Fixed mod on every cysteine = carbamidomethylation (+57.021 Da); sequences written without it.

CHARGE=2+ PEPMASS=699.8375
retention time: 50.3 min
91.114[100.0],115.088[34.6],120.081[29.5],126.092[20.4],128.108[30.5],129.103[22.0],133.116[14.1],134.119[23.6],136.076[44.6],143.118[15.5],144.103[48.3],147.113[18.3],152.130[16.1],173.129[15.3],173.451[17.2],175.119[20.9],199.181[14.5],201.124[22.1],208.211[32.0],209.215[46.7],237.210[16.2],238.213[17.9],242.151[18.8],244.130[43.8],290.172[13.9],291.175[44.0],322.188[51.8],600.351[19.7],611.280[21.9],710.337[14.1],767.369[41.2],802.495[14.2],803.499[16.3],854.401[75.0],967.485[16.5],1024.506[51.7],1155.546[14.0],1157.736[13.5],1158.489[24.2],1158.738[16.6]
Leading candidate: SGVMGLSGVSSDFR, probability 99%
PTMs: none | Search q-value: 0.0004 | Measured neutral mass: 1397.660 Da | Residues the ladder does not order: S1-V3, G8-V9, S10-D12
Peak assignments:
120.081 imm. F
175.119 y1
244.130 b3
322.188 y2
611.280 y5
767.369 y7
854.401 y8
967.485 y9
1024.506 y10
1155.546 y11

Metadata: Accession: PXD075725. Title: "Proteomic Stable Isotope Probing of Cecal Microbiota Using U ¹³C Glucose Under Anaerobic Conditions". Recorded for this sample: organism: mouse cecal microbiota; treatment: 100% U-13C glucose labelling; medium: deoxygenated M9 medium with 0.3 g/L sodium thioglycolate; setting: anaerobic incubation. The proteins were cleaved with trypsin. The instrument was Orbitrap Fusion Lumos, and the fragmentation method was HCD.